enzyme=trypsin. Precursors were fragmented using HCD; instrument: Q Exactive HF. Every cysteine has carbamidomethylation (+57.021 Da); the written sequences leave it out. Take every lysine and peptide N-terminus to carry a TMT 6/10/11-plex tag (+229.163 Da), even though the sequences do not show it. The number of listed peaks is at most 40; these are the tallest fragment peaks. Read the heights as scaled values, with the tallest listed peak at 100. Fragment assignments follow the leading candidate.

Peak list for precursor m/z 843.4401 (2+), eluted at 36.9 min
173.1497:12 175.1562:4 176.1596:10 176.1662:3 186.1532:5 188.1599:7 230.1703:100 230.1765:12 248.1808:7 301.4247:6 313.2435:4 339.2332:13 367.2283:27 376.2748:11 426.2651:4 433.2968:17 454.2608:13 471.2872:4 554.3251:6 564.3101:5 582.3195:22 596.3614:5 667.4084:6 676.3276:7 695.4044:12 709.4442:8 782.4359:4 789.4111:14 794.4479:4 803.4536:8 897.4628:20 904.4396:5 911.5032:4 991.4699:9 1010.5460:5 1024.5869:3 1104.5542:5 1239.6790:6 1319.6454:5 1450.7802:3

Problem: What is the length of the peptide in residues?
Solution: 10 amino acid residues.

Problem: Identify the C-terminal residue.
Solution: Residue: lysine (K).

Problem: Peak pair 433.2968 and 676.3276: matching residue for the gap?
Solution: The residue mass of tyrosine (Y) with phosphorylation is 243.0297, which matches the gap of 243.0308.

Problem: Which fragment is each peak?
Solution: 376.27 [y1 +K], 433.30 [y2 +G], 676.33 [y3 +Y(+79.97)], 789.41 [y4 +L], 904.44 [y5 +D], 991.47 [y6 +S], 1104.55 [y7 +L], 1319.65 [y9 +SQ], 367.23 [b1 +H], 454.26 [b2 +S], 582.32 [b3 +Q], 695.40 [b4 +L], 782.44 [b5 +S], 897.46 [b6 +D], 1010.55 [b7 +L], 564.31 [b3-H2O], 339.23 [a1], 426.27 [a2], 554.33 [a3], 667.41 [a4], 794.45 [p-H3PO4^2], 230.17 [tag ion]

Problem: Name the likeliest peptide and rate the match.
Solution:
1. HSQLSDLY(+79.97)GK	99%

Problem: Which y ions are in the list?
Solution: y1, y2, y3, y4, y5, y6, y7 and y9.